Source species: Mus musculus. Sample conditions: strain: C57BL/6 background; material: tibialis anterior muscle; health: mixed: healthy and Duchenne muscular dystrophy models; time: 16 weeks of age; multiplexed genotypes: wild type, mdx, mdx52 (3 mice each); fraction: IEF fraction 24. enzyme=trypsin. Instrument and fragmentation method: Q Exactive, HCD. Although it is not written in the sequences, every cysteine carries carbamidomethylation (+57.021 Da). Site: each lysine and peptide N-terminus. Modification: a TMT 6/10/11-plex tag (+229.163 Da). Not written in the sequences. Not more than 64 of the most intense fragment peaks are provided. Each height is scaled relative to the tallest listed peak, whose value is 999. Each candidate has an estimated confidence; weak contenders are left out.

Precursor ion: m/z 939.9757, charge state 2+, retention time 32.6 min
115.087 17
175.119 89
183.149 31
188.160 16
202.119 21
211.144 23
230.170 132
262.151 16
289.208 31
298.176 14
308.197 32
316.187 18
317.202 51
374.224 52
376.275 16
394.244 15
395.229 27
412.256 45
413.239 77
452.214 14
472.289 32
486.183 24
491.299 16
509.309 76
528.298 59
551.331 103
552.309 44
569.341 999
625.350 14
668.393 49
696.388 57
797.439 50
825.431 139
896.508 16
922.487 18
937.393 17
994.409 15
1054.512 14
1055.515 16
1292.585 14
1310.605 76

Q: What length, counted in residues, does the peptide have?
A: 17 residues in total.

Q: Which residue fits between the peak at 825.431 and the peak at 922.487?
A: The separation is 97.056, consistent with proline (P) at residue mass 97.053.

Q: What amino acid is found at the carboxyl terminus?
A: It is arginine (R).

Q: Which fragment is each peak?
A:
y1: 175.119
int. PL-CO: 183.149
int. PL: 211.144
tag ion: 230.170
y2: 262.151
a1: 289.208
int. PLS: 298.176
int. PPL: 308.197
b1: 317.202
b2: 374.224
int. PPLS: 395.229
int. PGPAE: 452.214
y4: 472.289
int. PGSED: 486.183
b4: 528.298
y5-H2O: 551.331
y5-NH3: 552.309
y5: 569.341
b5: 625.350
a6: 668.393
b6: 696.388
a7: 797.439
b7: 825.431
b8: 922.487
y10: 1054.512
y10+i: 1055.515
b12-H2O: 1292.585
b12: 1310.605

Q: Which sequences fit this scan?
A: SGPGPAEPGSEDPPLSR [confident, 99%]

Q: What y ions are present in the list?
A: y1, y2, y4, y5 and y10.

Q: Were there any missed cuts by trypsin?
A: No site was missed.